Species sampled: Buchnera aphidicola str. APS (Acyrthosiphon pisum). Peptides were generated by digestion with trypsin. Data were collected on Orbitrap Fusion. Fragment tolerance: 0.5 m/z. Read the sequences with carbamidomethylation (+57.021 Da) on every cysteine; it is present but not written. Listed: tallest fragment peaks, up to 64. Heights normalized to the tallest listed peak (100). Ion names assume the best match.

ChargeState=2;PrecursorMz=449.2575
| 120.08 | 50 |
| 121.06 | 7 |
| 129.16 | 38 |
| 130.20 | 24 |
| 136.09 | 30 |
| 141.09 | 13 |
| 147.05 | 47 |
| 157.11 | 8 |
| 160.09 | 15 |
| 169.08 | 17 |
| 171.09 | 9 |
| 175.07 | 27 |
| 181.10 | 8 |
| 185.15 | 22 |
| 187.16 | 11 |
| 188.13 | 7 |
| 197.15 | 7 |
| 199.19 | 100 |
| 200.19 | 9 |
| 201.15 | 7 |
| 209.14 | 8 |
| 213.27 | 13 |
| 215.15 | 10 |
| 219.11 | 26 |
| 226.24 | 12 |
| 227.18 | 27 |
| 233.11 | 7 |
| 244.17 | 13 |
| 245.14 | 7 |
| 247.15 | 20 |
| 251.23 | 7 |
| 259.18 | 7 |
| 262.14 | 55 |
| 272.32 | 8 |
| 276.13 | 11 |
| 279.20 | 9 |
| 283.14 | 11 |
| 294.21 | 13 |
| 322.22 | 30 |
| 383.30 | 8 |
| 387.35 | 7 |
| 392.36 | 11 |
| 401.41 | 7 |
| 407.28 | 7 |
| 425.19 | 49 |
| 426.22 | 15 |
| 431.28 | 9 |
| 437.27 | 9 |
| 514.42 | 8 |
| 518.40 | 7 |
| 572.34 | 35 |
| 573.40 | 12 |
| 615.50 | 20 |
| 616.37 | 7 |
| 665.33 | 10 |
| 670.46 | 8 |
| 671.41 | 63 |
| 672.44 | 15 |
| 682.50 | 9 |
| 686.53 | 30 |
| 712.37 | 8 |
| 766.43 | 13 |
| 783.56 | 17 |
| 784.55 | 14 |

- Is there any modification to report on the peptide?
  No, there is none to report.

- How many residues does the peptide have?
  7 residues.

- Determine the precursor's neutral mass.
  896.500 Da, obtained as 2 × (m/z − 1.00728).

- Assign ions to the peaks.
  imm. F 120.08, y1-H2O 129.16, imm. Y 136.09, y1 147.05, a2 199.19, b2-H2O 209.14, b2 227.18, y2-H2O 244.17, y2 262.14, y3-H2O 407.28, y3 425.19, y3 iso1 426.22, y4 572.34, y4 iso1 573.40, y5 671.41, y5 iso1 672.44, y6-H2O 766.43

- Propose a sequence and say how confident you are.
  LIVFYDK (prob. 99%)

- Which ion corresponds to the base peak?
  The ion at m/z 199.19 is a2, corresponding to the first 2 residues (LI), charge 1+, minus CO.

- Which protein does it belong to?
  Transketolase (tkt, P57195), residues 178 to 184.

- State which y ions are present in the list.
  y1, y2, y3, y4 and y5.

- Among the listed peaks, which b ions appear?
  b2.